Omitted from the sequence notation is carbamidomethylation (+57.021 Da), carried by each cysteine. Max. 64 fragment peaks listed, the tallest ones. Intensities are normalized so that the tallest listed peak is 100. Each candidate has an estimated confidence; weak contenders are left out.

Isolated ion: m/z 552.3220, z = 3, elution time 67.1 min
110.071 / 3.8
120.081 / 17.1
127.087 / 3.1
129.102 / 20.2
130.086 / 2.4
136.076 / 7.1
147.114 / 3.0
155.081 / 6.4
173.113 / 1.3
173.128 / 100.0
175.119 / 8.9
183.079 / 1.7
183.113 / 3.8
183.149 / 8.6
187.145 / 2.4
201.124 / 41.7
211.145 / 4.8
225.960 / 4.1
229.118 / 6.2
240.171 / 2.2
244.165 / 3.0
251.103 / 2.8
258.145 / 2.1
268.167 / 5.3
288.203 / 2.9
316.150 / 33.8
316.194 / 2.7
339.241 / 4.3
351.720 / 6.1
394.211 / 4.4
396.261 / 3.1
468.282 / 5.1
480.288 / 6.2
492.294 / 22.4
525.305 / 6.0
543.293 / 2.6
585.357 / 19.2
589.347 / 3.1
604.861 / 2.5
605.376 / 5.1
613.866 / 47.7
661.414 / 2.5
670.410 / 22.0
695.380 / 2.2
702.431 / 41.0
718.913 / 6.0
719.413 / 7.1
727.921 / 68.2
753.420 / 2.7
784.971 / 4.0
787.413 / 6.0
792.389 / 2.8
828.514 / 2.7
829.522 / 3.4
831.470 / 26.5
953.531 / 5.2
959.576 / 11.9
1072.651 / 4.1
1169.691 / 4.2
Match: SLDLGPLKEPLGFIR
Match confidence: very strong
Not ruled out: none
PTMs: none
Calculated monoisotopic mass: 1653.9454 Da
Intensity explained: 84%
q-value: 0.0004
Neutral mass: 1653.944 Da
Specificity: one end was not made by the enzyme
Residues whose order the peaks leave open: S1-L2, G12-F13
Peak labels: imm F = 120.081; int. GP-CO = 127.087; int. GP = 155.081; a2 = 173.128; y1 = 175.119; b2-H2O = 183.113; int. PL-CO = 183.149; b2 = 201.124; int. PL = 211.145; int. LD = 229.118; int. KE = 258.145; int. LGP = 268.167; y2 = 288.203; b3 = 316.150; int. PLK = 339.241; y6^2+ = 351.720; int. GPLK = 396.261; int. PLKE = 468.282; y8^2+ = 480.288; y4 = 492.294; y10^2+ = 585.357; y11-H2O^2+ = 604.861; y5 = 605.376; y11^2+ = 613.866; y12^2+ = 670.410; y6 = 702.431; y13-H2O^2+ = 718.913; y13-NH3^2+ = 719.413; y13^2+ = 727.921; y7 = 831.470; b9 = 953.531; y8 = 959.576; y9 = 1072.651

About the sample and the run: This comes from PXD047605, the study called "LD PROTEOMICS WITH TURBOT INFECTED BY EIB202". Material from Scophthalmus maximus was analysed. Recorded for this sample: material: liver lipid droplets; time: 48 hours post-injection; treatment: PBS injection (control). Enzymatic digestion was performed using trypsin. The spectra come from Q Exactive HF, and fragmentation was by HCD.